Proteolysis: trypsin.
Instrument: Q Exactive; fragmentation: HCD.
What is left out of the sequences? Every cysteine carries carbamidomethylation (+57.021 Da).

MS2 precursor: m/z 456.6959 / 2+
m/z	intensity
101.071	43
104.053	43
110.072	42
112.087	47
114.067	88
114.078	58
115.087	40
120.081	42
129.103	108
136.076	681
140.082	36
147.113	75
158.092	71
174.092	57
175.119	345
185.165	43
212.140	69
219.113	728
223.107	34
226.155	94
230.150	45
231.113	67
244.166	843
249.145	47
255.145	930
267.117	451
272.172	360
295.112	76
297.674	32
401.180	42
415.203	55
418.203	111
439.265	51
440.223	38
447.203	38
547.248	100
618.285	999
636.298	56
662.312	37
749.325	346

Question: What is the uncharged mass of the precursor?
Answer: In daltons, 911.377, from (m/z − 1.00728) × 2.

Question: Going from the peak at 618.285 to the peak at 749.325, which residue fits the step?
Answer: The two peaks differ by 131.040; this matches methionine (M), residue mass 131.040.

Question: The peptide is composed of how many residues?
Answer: Residue count: 7.

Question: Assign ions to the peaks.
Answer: 175.12 (y1 +R), 418.20 (y3 +NE), 547.25 (y4 +E), 618.29 (y5 +A), 749.33 (y6 +M), 295.11 (b2 +YM), 158.09 (y1-NH3), 401.18 (y3-NH3), 267.12 (a2), 104.05 (imm M), 112.09 (imm R-NH3), 136.08 (imm Y)

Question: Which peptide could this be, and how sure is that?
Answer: YMAENER, probability 98%

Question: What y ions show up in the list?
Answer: y1, y3, y4, y5 and y6.

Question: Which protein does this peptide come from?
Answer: CCAAT/enhancer-binding protein epsilon (CEBPE, Q15744, Homo sapiens), residues 239 to 245; number of other genes with the same peptide: 6.

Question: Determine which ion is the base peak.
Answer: Assignment for m/z 618.285: y5, i.e. the last 5 residues (AENER), charge 1+.